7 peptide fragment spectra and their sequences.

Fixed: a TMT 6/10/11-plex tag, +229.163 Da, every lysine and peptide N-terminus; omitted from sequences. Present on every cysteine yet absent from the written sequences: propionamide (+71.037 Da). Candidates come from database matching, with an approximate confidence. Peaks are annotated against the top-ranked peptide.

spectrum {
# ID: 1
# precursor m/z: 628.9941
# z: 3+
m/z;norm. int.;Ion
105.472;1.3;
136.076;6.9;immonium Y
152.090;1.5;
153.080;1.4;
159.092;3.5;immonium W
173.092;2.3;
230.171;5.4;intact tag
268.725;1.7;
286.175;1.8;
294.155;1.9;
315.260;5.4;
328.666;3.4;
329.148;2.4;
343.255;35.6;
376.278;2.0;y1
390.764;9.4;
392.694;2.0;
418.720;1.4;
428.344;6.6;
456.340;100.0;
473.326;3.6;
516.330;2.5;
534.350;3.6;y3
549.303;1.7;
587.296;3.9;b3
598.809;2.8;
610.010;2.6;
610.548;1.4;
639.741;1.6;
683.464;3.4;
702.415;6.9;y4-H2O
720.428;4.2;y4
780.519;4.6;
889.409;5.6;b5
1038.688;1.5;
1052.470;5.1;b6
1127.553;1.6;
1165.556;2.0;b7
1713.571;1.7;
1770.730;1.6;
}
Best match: DNQCQYIWGTK, high
Calculated monoisotopic mass: 1883.9606 Da

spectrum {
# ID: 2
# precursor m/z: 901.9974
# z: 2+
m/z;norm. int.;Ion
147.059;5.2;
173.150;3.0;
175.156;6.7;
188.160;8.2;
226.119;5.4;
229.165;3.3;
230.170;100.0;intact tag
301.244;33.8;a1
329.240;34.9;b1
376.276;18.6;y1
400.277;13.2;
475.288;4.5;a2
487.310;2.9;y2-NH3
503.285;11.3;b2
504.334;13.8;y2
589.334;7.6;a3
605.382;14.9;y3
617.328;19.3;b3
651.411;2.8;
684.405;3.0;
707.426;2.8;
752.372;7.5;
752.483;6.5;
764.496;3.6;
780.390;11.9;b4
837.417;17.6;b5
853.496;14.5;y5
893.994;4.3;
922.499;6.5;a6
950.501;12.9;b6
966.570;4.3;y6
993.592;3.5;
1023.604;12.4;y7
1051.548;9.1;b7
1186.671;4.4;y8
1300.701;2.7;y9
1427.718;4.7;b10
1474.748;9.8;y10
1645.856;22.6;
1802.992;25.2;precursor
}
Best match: VCNYGLTFTQK, high
Calculated monoisotopic mass: 1801.9802 Da

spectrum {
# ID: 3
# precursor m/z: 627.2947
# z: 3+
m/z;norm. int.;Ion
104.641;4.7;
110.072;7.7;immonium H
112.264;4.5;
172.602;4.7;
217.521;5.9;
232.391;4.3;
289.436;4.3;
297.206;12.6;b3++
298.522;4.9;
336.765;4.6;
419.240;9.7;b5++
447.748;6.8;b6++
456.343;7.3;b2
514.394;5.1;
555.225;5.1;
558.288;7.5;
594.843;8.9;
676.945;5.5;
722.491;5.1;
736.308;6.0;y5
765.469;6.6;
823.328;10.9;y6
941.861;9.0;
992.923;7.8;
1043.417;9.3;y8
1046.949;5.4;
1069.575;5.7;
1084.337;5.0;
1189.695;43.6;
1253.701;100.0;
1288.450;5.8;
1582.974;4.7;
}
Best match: IIHEDGYSEEECR, fairly high
Calculated monoisotopic mass: 1878.8621 Da

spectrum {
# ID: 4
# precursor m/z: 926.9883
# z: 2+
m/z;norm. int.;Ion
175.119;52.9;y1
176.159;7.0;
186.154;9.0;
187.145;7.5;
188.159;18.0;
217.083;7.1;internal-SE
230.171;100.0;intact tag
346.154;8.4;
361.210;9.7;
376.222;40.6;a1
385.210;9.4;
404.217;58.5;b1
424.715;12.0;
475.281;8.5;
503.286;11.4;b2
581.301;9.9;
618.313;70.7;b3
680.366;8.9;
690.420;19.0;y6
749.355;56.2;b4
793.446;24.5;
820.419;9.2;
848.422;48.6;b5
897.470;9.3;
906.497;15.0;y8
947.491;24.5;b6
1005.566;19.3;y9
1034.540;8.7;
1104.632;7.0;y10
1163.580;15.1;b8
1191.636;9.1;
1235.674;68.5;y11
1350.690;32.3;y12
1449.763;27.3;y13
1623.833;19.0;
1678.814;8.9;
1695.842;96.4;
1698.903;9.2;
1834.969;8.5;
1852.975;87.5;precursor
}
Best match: CVDMVVSELTSTIR, high
Calculated monoisotopic mass: 1851.9637 Da

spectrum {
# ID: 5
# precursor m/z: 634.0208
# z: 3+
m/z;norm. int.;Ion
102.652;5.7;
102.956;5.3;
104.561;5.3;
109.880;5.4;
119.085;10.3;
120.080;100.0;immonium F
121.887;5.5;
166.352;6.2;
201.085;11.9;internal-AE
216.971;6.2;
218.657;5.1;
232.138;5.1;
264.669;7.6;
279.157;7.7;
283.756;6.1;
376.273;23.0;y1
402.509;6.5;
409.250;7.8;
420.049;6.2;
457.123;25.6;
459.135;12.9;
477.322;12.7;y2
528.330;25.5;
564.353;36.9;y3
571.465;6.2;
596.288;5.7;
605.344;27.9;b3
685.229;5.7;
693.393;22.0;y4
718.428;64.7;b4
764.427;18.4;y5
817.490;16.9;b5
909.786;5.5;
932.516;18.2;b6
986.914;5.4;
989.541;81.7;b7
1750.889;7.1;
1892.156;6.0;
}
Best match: LFDLVDGFAESTK, high
Calculated monoisotopic mass: 1899.0395 Da

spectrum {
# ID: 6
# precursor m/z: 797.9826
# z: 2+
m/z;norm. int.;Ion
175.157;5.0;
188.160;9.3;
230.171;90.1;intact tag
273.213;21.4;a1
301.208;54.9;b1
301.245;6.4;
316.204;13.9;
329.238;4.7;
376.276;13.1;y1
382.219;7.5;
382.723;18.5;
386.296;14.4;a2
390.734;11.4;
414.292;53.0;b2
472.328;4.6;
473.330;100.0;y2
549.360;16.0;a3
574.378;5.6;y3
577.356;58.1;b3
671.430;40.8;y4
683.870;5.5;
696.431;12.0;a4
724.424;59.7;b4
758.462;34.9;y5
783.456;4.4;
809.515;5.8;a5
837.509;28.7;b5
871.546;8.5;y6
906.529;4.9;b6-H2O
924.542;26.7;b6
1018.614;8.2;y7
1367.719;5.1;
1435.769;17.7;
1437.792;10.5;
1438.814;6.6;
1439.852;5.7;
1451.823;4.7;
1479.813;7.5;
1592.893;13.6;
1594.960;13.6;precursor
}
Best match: ALYFISPTPK, high
Calculated monoisotopic mass: 1593.9536 Da

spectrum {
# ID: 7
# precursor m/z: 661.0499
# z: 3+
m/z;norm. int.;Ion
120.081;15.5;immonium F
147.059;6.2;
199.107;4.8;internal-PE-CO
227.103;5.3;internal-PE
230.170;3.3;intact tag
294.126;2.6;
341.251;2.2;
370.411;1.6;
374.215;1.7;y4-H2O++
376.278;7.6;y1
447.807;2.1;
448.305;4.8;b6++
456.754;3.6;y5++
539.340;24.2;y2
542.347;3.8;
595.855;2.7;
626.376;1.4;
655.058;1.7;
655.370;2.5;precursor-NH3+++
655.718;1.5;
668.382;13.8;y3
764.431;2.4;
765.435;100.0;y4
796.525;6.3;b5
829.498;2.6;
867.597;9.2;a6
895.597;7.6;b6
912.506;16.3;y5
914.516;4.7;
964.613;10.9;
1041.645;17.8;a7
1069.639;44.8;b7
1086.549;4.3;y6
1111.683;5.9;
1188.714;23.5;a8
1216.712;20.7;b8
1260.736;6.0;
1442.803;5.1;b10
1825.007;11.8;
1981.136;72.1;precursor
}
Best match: RIPLSVCFPEYK, high
Calculated monoisotopic mass: 1980.1272 Da

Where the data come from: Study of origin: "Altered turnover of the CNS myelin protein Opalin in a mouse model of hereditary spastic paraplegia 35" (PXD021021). Source organism: Mus musculus. Digestion: trypsin. Run on LTQ Orbitrap Velos. These are deconvoluted peaks, so an ion of higher charge, the precursor included, can appear at its 1+ m/z.